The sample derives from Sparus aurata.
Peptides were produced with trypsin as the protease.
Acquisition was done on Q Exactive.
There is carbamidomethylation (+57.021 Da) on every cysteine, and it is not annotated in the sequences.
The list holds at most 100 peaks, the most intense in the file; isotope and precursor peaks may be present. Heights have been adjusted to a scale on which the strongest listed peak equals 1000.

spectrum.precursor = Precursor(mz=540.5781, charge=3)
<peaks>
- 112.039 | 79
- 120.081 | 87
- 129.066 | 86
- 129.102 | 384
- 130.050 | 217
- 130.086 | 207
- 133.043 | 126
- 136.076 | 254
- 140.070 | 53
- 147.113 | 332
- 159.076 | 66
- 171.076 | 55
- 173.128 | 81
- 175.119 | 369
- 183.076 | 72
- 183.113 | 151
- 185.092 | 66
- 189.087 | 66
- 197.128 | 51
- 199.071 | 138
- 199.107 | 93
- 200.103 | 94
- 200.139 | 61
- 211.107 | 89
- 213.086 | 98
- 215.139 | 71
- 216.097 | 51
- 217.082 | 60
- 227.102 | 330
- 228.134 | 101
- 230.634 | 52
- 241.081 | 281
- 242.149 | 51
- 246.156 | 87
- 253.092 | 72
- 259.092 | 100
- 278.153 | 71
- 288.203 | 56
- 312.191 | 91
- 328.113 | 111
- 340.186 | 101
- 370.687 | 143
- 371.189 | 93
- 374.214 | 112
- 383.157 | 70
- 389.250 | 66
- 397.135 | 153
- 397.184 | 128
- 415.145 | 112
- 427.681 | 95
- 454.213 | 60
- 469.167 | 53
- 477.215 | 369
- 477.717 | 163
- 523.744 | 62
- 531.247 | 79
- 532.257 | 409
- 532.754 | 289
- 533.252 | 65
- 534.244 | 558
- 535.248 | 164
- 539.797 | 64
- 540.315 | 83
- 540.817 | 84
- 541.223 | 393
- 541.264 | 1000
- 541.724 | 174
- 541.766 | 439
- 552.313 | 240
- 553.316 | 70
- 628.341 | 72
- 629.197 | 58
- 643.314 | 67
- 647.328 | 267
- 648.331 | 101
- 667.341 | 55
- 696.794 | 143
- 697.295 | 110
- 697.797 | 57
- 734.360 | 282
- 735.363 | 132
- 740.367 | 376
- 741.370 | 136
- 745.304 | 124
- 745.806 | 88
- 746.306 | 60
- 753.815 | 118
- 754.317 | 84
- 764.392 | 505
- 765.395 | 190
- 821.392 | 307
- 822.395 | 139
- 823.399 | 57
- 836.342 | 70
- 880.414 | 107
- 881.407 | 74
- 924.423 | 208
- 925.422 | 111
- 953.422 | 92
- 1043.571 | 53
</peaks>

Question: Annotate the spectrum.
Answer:
y1 +R	175.119
y2 +I	288.203
y3 +T	389.250
y4 +Y	552.313
y5 +D	667.341
y6 +P	764.392
y7 +C	924.423
y8++ +H	531.247
y11++ +SED	696.794
y12++ +N	753.815
b2 +LN	228.134
y12-NH3++	745.304
b2-NH3	211.107
a2	200.139
internal SEDH	469.167
imm. C(cam)	133.043
imm. Y	136.076
y4 isotope	553.316
y11++ isotope	697.295
y11++ 2nd isotope	697.797
y12-NH3++ isotope	745.806
y12-NH3++ 2nd isotope	746.306
y12++ isotope	754.317
y6 isotope	765.395
y7 isotope	925.422

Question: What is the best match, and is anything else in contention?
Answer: LNSEDHCPDYTIR
Match confidence: firm, 99%